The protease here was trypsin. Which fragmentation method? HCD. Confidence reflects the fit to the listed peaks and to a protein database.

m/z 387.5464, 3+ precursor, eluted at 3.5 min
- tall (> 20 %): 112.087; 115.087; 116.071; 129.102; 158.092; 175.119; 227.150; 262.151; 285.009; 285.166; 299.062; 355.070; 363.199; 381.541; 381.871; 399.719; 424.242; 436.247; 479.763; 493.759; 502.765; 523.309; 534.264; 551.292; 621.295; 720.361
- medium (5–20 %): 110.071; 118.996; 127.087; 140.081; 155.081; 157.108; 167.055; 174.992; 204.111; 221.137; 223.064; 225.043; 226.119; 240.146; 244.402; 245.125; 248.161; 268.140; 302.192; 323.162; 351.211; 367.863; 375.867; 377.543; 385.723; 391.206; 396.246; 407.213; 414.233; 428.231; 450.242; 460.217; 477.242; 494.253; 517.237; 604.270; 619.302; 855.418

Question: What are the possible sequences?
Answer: RQRVSGNTSR
Match probability: 99%

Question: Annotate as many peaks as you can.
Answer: y(1) = 175.119 | precursor-NH3^3 = 381.871 | b(3)-NH3 = 424.242 | immonium R-NH3 = 112.087 | y(6) = 621.295 | y(5) = 534.264 | precursor-H2O^3 = 381.541 | y(9)^2 = 502.765 | y(1)-NH3 = 158.092 | b(7)^2 = 399.719 | b(4)-NH3 = 523.309 | y(3) = 363.199 | y(7) = 720.361 | y(2) = 262.151 | b(9)^2 = 493.759 | b(2) = 285.166 | b(3)^2 = 221.137 | y(4) = 477.242 | y(4)-NH3 = 460.217 | b(7)-NH3^2 = 391.206 | b(8)^2 = 450.242 | y(2)-NH3 = 245.125 | y(9)-NH3^2 = 494.253 | y(6)-NH3 = 604.270 | y(5)-NH3 = 517.237 | y(1)-H2O = 157.108 | b(2)-NH3 = 268.140

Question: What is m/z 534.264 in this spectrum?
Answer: The peak at m/z 534.264 is y(5): the last 5 residues (GNTSR), charge 1+.

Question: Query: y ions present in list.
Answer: y1, y2, y3, y4, y5, y6, y7 and y9.